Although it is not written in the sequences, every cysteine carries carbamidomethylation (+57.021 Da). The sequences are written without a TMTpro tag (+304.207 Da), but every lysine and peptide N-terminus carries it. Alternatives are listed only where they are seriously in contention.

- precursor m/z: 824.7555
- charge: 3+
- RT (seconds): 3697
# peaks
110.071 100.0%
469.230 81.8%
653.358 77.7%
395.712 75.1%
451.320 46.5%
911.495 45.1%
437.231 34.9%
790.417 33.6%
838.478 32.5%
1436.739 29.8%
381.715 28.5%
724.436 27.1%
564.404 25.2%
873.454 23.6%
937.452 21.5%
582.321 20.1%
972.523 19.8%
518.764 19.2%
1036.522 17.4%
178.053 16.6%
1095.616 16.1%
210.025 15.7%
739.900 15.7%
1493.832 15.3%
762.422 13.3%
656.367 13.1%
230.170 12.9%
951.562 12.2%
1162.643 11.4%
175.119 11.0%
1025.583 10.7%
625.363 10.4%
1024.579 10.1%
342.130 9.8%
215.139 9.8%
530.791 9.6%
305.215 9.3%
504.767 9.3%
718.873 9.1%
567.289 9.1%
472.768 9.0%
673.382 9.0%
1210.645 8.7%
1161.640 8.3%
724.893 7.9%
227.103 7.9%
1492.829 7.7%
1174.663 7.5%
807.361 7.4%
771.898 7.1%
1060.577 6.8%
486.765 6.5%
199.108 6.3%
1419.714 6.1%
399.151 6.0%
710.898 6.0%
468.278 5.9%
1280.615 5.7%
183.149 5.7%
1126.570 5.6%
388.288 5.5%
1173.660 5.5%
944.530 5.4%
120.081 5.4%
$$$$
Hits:
* YNAHM(ox)VPEDGSLNCLK	99%
Modified residues: oxidation on M5 | Formula: C94[13C]14H172N24[15N]4O33S2 | Theoretical neutral mass: 2471.2434 Da | Mass error: +0.5 ppm | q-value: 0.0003 | From protein: SEC14-like protein 4 (Sec14l4, Q8R0F9) | Organism: Mus musculus | Stretches of unproven order: G10-S11
Interpreted peaks: y1 at 451.320 | y2 at 564.404 | y3 at 724.436 | y4 at 838.478 | y5 at 951.562 | y7 at 1095.616 | y8 at 1210.645 | y10 at 1436.739 | y10++ at 718.873 | b1 at 468.278 | b2 at 582.321 | b3 at 653.358 | b4 at 790.417 | b4++ at 395.712 | b5 at 937.452 | b5++ at 469.230 | b6 at 1036.522 | b6++ at 518.764 | b7++ at 567.289 | y10-NH3 at 1419.714 | b5-CH4SO at 873.454 | b6-CH4SO at 972.523 | a3 at 625.363 | a4 at 762.422 | internal-PE-CO at 199.108 | internal-PE at 227.103 | internal-PED at 342.130 | internal-PEDG at 399.151 | immonium H at 110.071 | tag ion at 305.215

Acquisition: The study covers Acyrthosiphon pisum and Mus musculus. Conditions of this sample: material: tissue membrane protein fraction (pooled TMT mix of six tissues); tmt channels: kidney, heart, brain, liver, brown adipose tissue, white adipose tissue (2 replicates each), tissue mixture; extract: SDC-ACE enriched de-palmitoylated peptides; method: TMTpro labelling, high pH RP fractionation, Orbitrap Exploris 480, HCD; fraction: high pH fraction 05. For digestion, trypsin was used. The data were collected using HCD fragmentation.